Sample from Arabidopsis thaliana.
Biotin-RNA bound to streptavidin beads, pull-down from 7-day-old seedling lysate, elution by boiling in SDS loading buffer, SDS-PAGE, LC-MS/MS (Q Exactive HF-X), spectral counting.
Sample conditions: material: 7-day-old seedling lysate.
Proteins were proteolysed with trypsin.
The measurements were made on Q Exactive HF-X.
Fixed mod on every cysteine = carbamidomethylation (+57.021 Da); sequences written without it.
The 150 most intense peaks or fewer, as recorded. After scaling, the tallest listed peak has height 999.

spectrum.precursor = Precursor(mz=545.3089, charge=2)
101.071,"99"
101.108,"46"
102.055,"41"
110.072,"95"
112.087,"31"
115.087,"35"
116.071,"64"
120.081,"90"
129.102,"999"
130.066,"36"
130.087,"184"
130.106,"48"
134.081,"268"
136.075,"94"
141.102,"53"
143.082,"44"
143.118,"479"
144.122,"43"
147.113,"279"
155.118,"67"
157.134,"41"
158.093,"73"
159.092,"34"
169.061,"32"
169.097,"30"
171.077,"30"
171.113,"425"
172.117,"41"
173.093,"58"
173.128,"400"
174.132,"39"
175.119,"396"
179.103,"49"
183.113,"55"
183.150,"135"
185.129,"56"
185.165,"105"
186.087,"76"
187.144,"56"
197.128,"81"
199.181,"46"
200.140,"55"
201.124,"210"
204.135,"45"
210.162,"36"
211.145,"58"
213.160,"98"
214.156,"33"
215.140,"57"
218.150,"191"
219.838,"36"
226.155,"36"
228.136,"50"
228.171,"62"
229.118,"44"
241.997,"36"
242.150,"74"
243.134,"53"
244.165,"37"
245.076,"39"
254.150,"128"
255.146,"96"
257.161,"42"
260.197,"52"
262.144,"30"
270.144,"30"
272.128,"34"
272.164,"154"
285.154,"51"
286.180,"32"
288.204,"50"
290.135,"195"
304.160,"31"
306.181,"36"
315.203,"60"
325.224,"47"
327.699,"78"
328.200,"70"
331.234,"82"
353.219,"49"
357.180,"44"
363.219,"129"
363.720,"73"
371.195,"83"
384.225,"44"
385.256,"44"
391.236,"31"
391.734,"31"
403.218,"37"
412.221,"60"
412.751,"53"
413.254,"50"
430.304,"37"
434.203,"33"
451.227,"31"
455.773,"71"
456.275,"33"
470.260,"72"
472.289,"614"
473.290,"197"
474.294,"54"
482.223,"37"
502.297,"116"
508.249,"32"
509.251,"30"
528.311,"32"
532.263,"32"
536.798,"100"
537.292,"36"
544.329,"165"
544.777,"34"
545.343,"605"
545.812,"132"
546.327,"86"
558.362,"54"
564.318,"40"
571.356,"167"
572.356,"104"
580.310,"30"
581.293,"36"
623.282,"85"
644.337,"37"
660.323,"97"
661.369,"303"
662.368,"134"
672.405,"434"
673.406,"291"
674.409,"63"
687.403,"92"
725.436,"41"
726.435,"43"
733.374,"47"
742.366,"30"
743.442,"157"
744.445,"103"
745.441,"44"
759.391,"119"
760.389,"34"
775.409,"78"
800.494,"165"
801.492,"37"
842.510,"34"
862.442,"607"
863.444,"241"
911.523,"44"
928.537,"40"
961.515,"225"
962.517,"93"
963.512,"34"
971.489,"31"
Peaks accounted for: {"175.119": "y1", "304.160": "y2", "451.227": "y3", "564.318": "y4", "661.369": "y5", "775.409": "y6", "862.442": "y7", "961.515": "y8", "228.171": "b2", "315.203": "b3", "158.093": "y1-NH3", "434.203": "y3-NH3", "644.337": "y5-NH3", "210.162": "b2-H2O", "211.145": "b2-NH3", "412.221": "b4-NH3", "101.108": "a1", "536.798": "p-NH3²⁺", "102.055": "Imm-E", "112.087": "Imm-R-NH3", "120.081": "Imm-F", "662.368": "y5 iso1", "863.444": "y7 iso1", "962.517": "y8 iso1", "963.512": "y8 iso2"}
Suggested sequence: KVSNPLFER
Estimated confidence: almost certain, 99%
Mods: none
Precursor mass error: +5.0 ppm
Explained intensity: 19%
Cleavages seen: 8 of 8
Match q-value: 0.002
Measured neutral mass: 1088.603 Da